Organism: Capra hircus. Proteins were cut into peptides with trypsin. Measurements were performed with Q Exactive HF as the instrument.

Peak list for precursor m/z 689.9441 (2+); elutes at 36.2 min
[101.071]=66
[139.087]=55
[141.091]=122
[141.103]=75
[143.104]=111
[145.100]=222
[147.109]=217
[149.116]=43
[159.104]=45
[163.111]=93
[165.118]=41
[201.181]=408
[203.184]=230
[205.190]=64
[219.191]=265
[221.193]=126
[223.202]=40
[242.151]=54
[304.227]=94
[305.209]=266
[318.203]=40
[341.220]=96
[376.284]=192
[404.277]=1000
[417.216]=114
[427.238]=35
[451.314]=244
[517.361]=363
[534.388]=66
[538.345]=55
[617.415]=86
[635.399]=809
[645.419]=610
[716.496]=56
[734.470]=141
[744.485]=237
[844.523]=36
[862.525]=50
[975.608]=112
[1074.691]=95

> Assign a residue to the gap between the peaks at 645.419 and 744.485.
The separation is 99.066, consistent with valine (V) at residue mass 99.068.

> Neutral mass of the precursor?
By the relation M = (m/z − 1.00728) × 2, M is 1377.874 Da.

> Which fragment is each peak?
* 101.071 = imm(Q)
* 305.209 = intact tag
* 376.284 = a1
* 404.277 = b1
* 451.314 = y1
* 517.361 = b2
* 538.345 = y2
* 635.399 = y3
* 645.419 = b3
* 716.496 = a4
* 734.470 = y4
* 744.485 = b4
* 844.523 = y5-H2O
* 862.525 = y5
* 975.608 = y6

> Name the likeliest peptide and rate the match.
[+304.2054]-VIQVPSK[+304.2054]
Match confidence: very high, 99%

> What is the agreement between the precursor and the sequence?
With a calculated m/z of 689.9475, the error comes to -5.0 ppm.

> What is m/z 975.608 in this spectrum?
The peak at m/z 975.608 is the ion y6, which here means the last 6 residues (IQVPSK), charge 1+.

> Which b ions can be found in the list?
b1, b2, b3 and b4.

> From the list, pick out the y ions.
y1, y2, y3, y4, y5 and y6.